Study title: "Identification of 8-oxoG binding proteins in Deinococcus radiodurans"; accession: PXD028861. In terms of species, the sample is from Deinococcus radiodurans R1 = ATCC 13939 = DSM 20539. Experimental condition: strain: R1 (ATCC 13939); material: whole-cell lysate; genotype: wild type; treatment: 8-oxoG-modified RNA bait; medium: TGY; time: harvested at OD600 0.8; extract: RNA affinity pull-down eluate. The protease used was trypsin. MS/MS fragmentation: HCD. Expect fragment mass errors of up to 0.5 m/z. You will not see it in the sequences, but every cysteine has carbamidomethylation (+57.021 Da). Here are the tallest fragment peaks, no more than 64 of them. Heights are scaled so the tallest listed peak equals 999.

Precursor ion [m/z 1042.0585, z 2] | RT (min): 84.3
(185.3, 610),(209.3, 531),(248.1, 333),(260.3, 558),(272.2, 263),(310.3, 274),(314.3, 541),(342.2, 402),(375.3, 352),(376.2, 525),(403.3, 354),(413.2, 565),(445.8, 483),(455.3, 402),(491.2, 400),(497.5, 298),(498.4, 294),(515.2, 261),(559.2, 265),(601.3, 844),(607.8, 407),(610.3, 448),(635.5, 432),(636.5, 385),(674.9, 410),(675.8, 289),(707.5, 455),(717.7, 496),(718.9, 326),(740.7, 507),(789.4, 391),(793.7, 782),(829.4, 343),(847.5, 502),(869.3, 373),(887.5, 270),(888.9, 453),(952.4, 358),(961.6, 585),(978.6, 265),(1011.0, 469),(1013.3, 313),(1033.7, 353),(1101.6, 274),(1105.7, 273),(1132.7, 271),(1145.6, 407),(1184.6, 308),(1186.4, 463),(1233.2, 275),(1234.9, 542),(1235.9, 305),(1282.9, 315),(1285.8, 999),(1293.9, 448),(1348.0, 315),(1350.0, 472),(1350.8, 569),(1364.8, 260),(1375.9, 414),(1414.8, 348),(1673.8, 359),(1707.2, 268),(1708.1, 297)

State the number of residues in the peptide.
19 residues long.

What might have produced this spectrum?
{"LVTLAHVAGNEELM(ox)VLTEK": "99%"}

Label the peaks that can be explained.
185.3 = a2; 314.3 = b3; 635.5 = b6; 793.7 = y14^2; 829.4 = y15^2; 978.6 = y8; 1105.7 = b11; 1234.9 = b12; 1235.9 = b12+i; 1348.0 = b13; 1350.0 = y12; 1707.2 = b16; 1708.1 = b16+i

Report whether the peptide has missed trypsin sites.
There are none.